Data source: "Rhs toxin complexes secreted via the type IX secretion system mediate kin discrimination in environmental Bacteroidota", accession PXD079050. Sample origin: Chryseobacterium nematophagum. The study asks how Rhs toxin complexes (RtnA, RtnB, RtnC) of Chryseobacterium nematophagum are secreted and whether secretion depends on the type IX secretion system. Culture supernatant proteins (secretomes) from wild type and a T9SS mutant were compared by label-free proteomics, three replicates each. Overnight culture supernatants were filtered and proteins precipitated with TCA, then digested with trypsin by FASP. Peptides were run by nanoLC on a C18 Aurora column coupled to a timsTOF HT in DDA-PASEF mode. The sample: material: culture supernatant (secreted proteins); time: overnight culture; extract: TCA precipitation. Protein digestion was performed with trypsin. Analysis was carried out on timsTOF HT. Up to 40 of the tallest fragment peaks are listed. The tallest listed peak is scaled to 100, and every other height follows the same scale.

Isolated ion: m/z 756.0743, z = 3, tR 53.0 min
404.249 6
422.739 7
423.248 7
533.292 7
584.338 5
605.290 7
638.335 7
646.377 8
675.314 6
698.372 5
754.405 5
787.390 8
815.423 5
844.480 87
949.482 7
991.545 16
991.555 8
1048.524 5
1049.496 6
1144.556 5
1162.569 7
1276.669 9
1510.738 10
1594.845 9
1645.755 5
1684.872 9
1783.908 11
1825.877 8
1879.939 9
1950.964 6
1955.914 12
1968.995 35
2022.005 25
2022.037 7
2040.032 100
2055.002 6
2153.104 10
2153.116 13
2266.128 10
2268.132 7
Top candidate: LLAANTSTFENLFPTIEKEK
Est. probability: 99%
Modifications: none
Monoisotopic mass: 2265.1893 Da
Precursor error: +5.2 ppm
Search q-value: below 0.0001
Source protein: Phosphoribosylformylglycinamidine synthase (D1632_12975, A0A3M7L7D6)
Residues whose order the peaks leave open: S7-E10, P14-T15, K18-K20
Peak annotations:
- y3+, 404.249
- y7++, 422.739
- y4+, 533.292
- b6+, 584.338
- y5+, 646.377
- internal PTIEKE, 698.372
- b8-H2O+, 754.405
- y7+, 844.480
- y16++, 949.482
- y8+, 991.545
- b10+, 1048.524
- b11-H2O+, 1144.556
- b11+, 1162.569
- y15+, 1783.908
- y16-H2O+, 1879.939
- y17-H2O+, 1950.964
- y17+, 1968.995
- y18-H2O+, 2022.005
- y18+, 2040.032
- y19+, 2153.116